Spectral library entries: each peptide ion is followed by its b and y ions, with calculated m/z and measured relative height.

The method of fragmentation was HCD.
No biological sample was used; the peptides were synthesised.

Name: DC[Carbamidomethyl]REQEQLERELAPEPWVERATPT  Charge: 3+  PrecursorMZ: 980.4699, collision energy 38
217.118 [0.853] y2
276.065 [0.220] b2
432.166 [0.122] b3
473.688 [0.073] b7++
528.777 [0.098] y9++
545.304 [0.293] y5
561.209 [0.098] b4
672.802 [0.220] b10++
674.347 [0.122] y6
689.267 [0.122] b5
737.323 [0.220] b11++
773.415 [0.220] y7
793.865 [0.098] b12++
818.310 [0.268] b6
829.384 [0.512] b13++
876.457 [0.244] y15++
877.910 [0.098] b14++
946.368 [0.195] b7
959.495 [0.195] y8
997.521 [0.146] y17++
1056.547 [1.000] y9
1059.452 [0.146] b8
1061.550 [0.195] y18++
1083.997 [0.244] b17++
1188.495 [0.171] b9
1254.622 [0.122] y21++
1282.643 [0.439] y11
1353.680 [0.122] y12

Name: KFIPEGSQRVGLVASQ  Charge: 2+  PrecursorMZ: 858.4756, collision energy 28
147.076 [0.090] y1
234.108 [0.100] y2
276.171 [0.140] b2
305.146 [0.040] y3
389.255 [0.790] b3
404.214 [0.020] y4
574.320 [0.020] y6
615.350 [0.050] b5
656.872 [0.070] b12++
664.352 [0.260] y13++
706.406 [0.170] b13++
720.894 [0.180] y14++
741.925 [0.150] b14++
759.404 [0.010] b7
785.441 [0.150] b15++
794.428 [0.060] y15++
829.489 [0.020] y8
957.548 [0.020] y9
1044.580 [0.040] y10
1101.601 [0.120] y11
1142.632 [0.020] b10
1199.653 [0.020] b11
1230.644 [0.040] y12
1312.737 [0.020] b12
1327.696 [1.000] y13
1411.806 [0.010] b13
1440.781 [0.070] y14
1587.849 [0.020] y15

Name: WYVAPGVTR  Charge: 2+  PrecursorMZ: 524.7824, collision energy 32
175.119 [0.050] y1
265.158 [0.100] y5++
276.167 [0.020] y2
350.150 [0.380] b2
432.257 [0.040] y4
449.218 [0.090] b3
520.255 [0.010] b4
529.309 [0.630] y5
600.346 [0.560] y6
699.415 [1.000] y7
862.478 [0.290] y8

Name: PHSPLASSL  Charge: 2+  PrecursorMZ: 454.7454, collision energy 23
132.102 [0.530] y1
219.134 [1.000] y2
235.119 [0.200] b2
266.648 [0.020] b5++
302.166 [0.160] b6++
306.166 [0.300] y3
322.151 [0.120] b3
345.682 [0.100] b7++
377.203 [0.080] y4
389.198 [0.130] b8++
532.288 [0.300] b5
587.340 [0.040] y6
603.325 [0.680] b6
674.372 [0.030] y7
690.357 [0.690] b7
777.389 [0.560] b8

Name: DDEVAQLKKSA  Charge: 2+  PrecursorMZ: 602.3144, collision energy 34
177.087 [0.140] y2
231.061 [0.590] b2
305.182 [0.220] y3
360.104 [1.000] b3
373.232 [0.080] y7++
422.766 [0.100] y8++
433.277 [0.200] y4
459.172 [0.190] b4
487.287 [0.090] y9++
530.209 [0.080] b5
544.801 [0.070] y10++
546.361 [0.140] y5
557.791 [0.060] b10++
658.268 [0.030] b6
674.420 [0.120] y6
745.457 [0.420] y7
771.352 [0.030] b7
844.525 [0.100] y8
973.568 [0.030] y9
1027.542 [0.030] b9

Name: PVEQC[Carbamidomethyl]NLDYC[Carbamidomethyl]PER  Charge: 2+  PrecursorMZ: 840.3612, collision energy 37
175.119 [0.290] y1
197.128 [0.520] b2
304.162 [0.020] y2
326.171 [0.290] b3
401.214 [0.410] y3
454.230 [0.100] b4
561.245 [0.280] y4
614.260 [0.040] b5
724.308 [1.000] y5
728.303 [0.030] b6
839.335 [0.440] y6
952.419 [0.230] y7
956.414 [0.030] b8
1066.462 [0.300] y8
1226.493 [0.370] y9
1354.551 [0.180] y10
1483.594 [0.240] y11
1582.662 [0.040] y12